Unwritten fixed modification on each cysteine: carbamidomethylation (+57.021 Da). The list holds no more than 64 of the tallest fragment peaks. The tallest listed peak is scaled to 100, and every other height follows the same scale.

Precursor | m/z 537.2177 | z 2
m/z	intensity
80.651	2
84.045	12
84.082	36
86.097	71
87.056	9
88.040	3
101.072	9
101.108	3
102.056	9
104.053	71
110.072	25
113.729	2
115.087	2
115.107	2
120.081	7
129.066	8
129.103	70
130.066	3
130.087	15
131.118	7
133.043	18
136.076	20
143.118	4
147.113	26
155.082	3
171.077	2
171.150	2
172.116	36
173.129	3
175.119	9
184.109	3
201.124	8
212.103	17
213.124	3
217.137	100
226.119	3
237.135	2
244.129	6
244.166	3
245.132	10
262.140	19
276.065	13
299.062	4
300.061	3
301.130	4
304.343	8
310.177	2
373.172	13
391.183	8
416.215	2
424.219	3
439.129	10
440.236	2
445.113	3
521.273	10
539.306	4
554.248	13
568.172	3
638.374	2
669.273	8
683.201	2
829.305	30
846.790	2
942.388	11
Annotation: 147.113 [y1 +K] | 262.140 [y2 +D] | 391.183 [y3 +E] | 554.248 [y4 +Y] | 669.273 [y5 +D] | 829.305 [y6 +C] | 942.388 [y7 +L] | 245.132 [b2 +ML] | 129.103 [y1-H2O] | 130.087 [y1-NH3] | 244.129 [y2-H2O] | 373.172 [y3-H2O] | 217.137 [a2] | 276.065 [internal CD] | 439.129 [internal CDY] | 568.172 [internal CDYE] | 84.045 [imm(E-H2O)] | 84.082 [imm(K-NH3)] | 86.097 [imm(L/I)] | 88.040 [imm(D)] | 101.108 [imm(K)] | 102.056 [imm(E)] | 104.053 [imm(M)] | 133.043 [imm(C(cam))] | 136.076 [imm(Y)]
Peptide matches:
#1 MLCDYEDK, 99%
Modified residues: only the fixed ones
Bonds covered: 7 of 7
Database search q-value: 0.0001
Measured neutral mass: 1072.421 Da
Order not fixed by the main ion series: none

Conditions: The digesting enzyme was trypsin. The experiment used Q Exactive as its mass spectrometer.